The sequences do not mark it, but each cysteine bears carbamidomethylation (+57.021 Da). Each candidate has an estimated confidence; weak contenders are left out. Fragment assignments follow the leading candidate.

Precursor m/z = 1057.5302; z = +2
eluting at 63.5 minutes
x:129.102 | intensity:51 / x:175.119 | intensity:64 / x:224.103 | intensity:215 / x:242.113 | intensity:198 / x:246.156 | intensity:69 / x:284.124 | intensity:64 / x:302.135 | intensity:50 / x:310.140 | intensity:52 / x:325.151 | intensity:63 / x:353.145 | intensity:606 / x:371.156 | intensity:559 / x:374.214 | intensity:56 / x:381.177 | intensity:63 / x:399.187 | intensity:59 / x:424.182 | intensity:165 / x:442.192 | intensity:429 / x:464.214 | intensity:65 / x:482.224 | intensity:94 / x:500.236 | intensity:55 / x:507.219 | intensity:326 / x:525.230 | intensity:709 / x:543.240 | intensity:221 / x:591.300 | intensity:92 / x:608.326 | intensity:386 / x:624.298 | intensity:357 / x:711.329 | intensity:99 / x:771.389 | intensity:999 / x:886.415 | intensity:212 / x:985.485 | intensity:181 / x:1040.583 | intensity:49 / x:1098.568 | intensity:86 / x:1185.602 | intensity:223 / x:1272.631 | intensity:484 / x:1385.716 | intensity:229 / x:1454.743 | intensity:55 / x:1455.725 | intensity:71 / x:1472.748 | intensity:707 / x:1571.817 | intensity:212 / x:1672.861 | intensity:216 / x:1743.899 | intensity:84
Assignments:
  175.119 y1
  246.156 y2
  374.214 y3
  608.326 y5
  771.389 y6
  886.415 y7
  985.485 y8
  1098.568 y9
  1185.602 y10
  1272.631 y11
  1385.716 y12
  1472.748 y13
  1571.817 y14
  1672.861 y15
  1743.899 y16
  242.113 b2
  371.156 b3
  442.192 b4
  543.240 b5
  591.300 y5-NH3
  1454.743 y13-H2O
  1455.725 y13-NH3
  224.103 b2-H2O
  353.145 b3-H2O
  424.182 b4-H2O
  525.230 b5-H2O
  624.298 b6-H2O
  711.329 b7-H2O
  284.124 internal TEA-H2O
  302.135 internal TEA
Call: (carb)-PTEATVSLSSLVDYPHQAR (prob. 0.99)
PTMs: carbamylation on the N-terminus | Theoretical neutral mass: 2113.0440 Da | Precursor mass error: +0.9 ppm | Explained intensity: 90% | Backbone bonds with an ion: 16 of 18 | Protein match: Rho GTPase-activating protein 45 (ARHGAP45, Q92619) | Protein's organism: Homo sapiens | Measured neutral mass: 2113.046 Da | Order not shown by the fragments: P1-T2, P15-H16

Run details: Species: Homo sapiens. Sample details: clinical group: histologically normal; time: adult; material: CD4+ T cells; extract: basic reversed-phase peptide fractionation; method: basic reversed-phase fractionation, LTQ Orbitrap Elite; fraction: 21. Cleavage enzyme: trypsin. MS/MS fragmentation: HCD.